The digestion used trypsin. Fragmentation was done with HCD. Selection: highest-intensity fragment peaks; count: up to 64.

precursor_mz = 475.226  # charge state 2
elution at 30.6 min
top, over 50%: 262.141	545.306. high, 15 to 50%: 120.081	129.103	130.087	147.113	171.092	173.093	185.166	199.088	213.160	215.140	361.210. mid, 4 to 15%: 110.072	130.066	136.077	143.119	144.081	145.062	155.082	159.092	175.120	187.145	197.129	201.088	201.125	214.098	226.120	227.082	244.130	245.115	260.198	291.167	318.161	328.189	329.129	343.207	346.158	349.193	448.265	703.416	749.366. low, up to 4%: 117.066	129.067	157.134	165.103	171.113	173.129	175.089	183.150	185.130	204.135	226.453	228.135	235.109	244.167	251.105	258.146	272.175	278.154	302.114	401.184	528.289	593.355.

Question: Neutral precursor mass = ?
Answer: By the relation M = (m/z − 1.00728) × 2, M is 948.437 Da.

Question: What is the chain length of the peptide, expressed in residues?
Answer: The peptide has 8 residues.

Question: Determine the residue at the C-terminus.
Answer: Residue: lysine (K).

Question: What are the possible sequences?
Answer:
#1 AEDWVAMK, 95%

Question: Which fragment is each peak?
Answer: 147.113 y1, 278.154 y2, 349.193 y3, 448.265 y4, 749.366 y6, 201.088 b2, 129.103 y1-H2O, 130.087 y1-NH3, 173.093 a2, 159.092 immonium W

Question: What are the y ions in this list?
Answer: y1, y2, y3, y4 and y6.

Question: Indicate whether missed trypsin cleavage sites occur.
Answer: No site was missed.

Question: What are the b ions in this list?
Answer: b2.